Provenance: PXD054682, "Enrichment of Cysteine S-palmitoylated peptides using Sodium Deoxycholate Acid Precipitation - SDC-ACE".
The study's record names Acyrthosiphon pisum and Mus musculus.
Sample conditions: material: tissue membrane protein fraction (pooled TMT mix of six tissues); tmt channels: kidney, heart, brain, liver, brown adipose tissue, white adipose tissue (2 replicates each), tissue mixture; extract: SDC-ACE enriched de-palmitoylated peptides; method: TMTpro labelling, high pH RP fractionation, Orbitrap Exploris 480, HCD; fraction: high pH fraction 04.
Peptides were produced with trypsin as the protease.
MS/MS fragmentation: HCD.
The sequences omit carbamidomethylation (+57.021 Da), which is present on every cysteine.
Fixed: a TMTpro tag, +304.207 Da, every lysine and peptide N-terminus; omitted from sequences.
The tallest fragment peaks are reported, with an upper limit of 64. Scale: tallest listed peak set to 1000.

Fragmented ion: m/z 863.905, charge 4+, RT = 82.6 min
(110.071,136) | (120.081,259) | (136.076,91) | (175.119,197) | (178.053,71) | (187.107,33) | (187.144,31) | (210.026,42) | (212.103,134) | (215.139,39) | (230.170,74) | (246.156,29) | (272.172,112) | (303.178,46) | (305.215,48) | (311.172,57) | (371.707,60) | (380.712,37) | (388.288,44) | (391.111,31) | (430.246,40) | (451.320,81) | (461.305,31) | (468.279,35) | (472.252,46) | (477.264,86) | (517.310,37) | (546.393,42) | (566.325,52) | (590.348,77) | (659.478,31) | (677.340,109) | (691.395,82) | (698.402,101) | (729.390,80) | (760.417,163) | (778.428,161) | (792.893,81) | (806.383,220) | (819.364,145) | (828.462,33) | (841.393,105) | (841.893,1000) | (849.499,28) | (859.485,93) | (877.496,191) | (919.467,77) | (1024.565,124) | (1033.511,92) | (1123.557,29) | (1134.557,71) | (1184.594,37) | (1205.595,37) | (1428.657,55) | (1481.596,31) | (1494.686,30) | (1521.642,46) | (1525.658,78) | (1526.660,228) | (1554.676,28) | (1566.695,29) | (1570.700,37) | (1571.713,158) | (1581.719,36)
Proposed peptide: GDITSVFCM(+15.99)TEPNVSSSDATNIECTIQR (confidence 0.99)
Mods: oxidation on M9; Backbone bonds with an ion: 18 of 27; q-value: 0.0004; Neutral mass: 3451.591 Da
Labelled peaks:
- imm F, 120.081
- y1+, 175.119
- y2+, 303.178
- whole tag, 305.215
- int(PNV), 311.172
- b2+, 477.264
- y4+, 517.310
- b3+, 590.348
- y5+, 677.340
- b4+, 691.395
- b5-H2O+, 760.417
- b5+, 778.428
- y6+, 806.383
- a6+, 849.499
- b6-H2O+, 859.485
- b6+, 877.496
- y7+, 919.467
- b7+, 1024.565
- y8+, 1033.511
- y9+, 1134.557
- b8+, 1184.594
- y10+, 1205.595
- y13+, 1494.686
- y14+, 1581.719